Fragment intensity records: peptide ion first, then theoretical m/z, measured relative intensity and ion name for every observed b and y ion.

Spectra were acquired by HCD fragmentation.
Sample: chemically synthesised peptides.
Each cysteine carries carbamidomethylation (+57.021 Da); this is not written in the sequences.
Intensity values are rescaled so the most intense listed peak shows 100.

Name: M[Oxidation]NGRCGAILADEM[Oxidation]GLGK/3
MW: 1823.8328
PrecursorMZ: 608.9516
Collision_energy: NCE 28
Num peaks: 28
147.113 8 y1
204.134 13 y2
262.086 4 b2
317.218 2 y3
346.634 2 b6²⁺
374.240 10 y4
382.152 41 b7²⁺
418.695 7 y8²⁺
438.694 40 b8²⁺
475.237 13 y9²⁺
495.236 16 b9²⁺
521.275 7 y5
530.755 4 b10²⁺
531.779 1 y10²⁺
588.268 5 b11²⁺
650.318 18 y6
652.790 2 b12²⁺
692.260 2 b6
763.297 74 b7
765.345 59 y7
782.385 8 y15²⁺
836.382 100 y8
839.406 6 y16²⁺
876.381 74 b8
949.466 52 y9
989.466 9 b9
1060.503 2 b10
1062.550 6 y10

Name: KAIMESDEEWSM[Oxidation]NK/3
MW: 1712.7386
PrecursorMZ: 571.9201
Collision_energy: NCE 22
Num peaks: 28
147.113 3 y1
200.139 3 b2
248.115 1 y4²⁺
261.156 11 y2
287.157 1 b5²⁺
313.223 19 b3
341.155 42 y5²⁺
388.186 1 b7²⁺
405.676 8 y6²⁺
408.191 13 y3
444.264 18 b4
452.708 10 b8²⁺
470.197 2 y7²⁺
495.223 97 y4
517.229 13 b9²⁺
527.711 2 y8²⁺
573.307 26 b5
610.269 11 b10²⁺
653.785 2 b11²⁺
660.339 11 b6
681.302 100 y5
701.268 2 y11²⁺
775.365 35 b7
793.329 5 y13²⁺
810.345 29 y6
904.408 53 b8
939.388 6 y7
1033.451 70 b9

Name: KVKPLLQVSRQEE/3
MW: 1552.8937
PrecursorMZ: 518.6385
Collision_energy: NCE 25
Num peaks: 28
148.060 47 y1
228.171 23 b2
277.103 7 y2
283.705 7 b5²⁺
324.651 7 y5²⁺
340.247 57 b6²⁺
356.266 13 b3
374.185 37 y6²⁺
404.276 87 b7²⁺
405.162 3 y3
438.215 33 y7²⁺
453.810 57 b8²⁺
494.757 13 y8²⁺
497.326 7 b9²⁺
561.263 13 y4
566.402 13 b5
575.377 10 b10²⁺
599.825 17 y10²⁺
639.406 10 b11²⁺
648.295 100 y5
663.872 30 y11²⁺
679.487 20 b6
703.928 27 b12²⁺
713.407 47 y12²⁺
747.363 90 y6
807.545 10 b7
875.422 37 y7
1198.643 7 y10

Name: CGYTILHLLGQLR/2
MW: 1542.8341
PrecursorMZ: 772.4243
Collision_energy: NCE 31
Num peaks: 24
175.119 11 y1
218.059 22 b2
288.203 4 y2
381.123 31 b3
416.262 3 y3
418.759 4 y7²⁺
473.283 29 y4
482.170 20 b4
531.843 3 y9²⁺
582.367 14 y10²⁺
586.367 38 y5
595.254 8 b5
663.898 8 y11²⁺
692.409 3 y12²⁺
699.451 49 y6
708.339 9 b6
836.510 100 y7
845.397 16 b7
949.594 78 y8
958.482 16 b8
1062.678 29 y9
1071.566 9 b9
1163.726 30 y10
1326.789 4 y11

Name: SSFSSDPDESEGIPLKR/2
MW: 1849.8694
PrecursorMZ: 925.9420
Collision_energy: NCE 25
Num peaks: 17
175.119 14 y1
303.214 3 y2
322.140 4 b3
409.172 10 b4
513.351 67 y4
611.231 59 b6
620.830 50 y11²⁺
683.456 16 y6
721.860 13 y13²⁺
765.376 18 y14²⁺
823.310 10 b8
838.910 21 y15²⁺
899.531 6 y8
1028.573 16 y9
1240.653 100 y11
1338.533 20 b13
1355.680 11 y12

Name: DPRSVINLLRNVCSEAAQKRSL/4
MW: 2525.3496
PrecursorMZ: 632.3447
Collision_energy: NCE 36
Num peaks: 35
132.102 24 y1
213.087 2 b2
219.134 31 y2
252.169 5 y4²⁺
316.198 10 y5²⁺
351.716 41 y6²⁺
375.235 27 y3
387.235 83 y7²⁺
391.711 5 b7²⁺
448.253 5 b8²⁺
451.756 8 y8²⁺
459.937 2 b12³⁺
495.272 10 y9²⁺
503.330 69 y4
555.289 12 b5
582.846 29 b10²⁺
631.389 100 y5
639.867 8 b11²⁺
668.373 12 b6
681.843 7 y12²⁺
689.402 12 b12²⁺
702.426 97 y6
720.064 3 y19³⁺
759.894 7 y13²⁺
769.417 5 b13²⁺
773.463 75 y7
782.416 8 b7
812.933 10 b14²⁺
816.436 12 y14²⁺
872.978 8 y15²⁺
877.454 19 b15²⁺
902.505 14 y8
912.973 5 b16²⁺
929.999 10 y16²⁺
989.537 19 y9

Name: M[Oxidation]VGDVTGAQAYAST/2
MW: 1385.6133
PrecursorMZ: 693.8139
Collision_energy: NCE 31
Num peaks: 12
247.111 29 b2
278.135 23 y3
304.133 29 b3
419.159 37 b4
512.235 7 y5
518.228 24 b5
619.276 19 b6
640.294 4 y6
676.297 25 b7
747.334 25 b8
875.393 100 b9
1109.493 8 b11

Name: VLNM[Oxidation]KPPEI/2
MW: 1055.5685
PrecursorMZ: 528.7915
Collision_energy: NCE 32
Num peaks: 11
132.102 13 y1
213.160 30 b2
327.203 3 b3
358.197 10 y3
422.715 11 y7²⁺
455.250 100 y4
479.257 8 y8²⁺
583.345 26 y5
730.380 15 y6
844.423 35 y7
957.507 5 y8

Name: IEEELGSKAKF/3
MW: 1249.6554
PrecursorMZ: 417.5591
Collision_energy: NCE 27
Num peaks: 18
166.086 65 y1
243.134 64 b2
290.676 5 y5²⁺
294.181 23 y2
319.187 16 y6²⁺
365.218 19 y3
372.177 10 b3
375.729 41 y7²⁺
440.250 23 y8²⁺
493.313 13 y4
501.219 8 b4
504.772 64 y9²⁺
569.293 100 y10²⁺
580.345 17 y5
637.367 94 y6
750.451 45 y7
879.493 25 y8
1008.536 1 y9

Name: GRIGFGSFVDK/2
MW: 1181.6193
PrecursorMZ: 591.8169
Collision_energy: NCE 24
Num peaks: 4
147.113 50 y1
262.140 100 y2
921.494 100 b9
1036.521 100 b10

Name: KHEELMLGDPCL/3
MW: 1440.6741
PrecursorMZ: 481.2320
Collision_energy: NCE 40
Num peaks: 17
132.102 100 y1
262.627 1 b4²⁺
266.161 20 b2
292.133 18 y2
319.169 3 b5²⁺
384.689 10 b6²⁺
389.185 23 y3
395.204 8 b3
441.231 4 b7²⁺
469.742 3 b8²⁺
524.246 10 b4
527.255 8 b9²⁺
637.330 24 b5
768.371 35 b6
881.455 6 b7
938.476 5 b8
1053.503 14 b9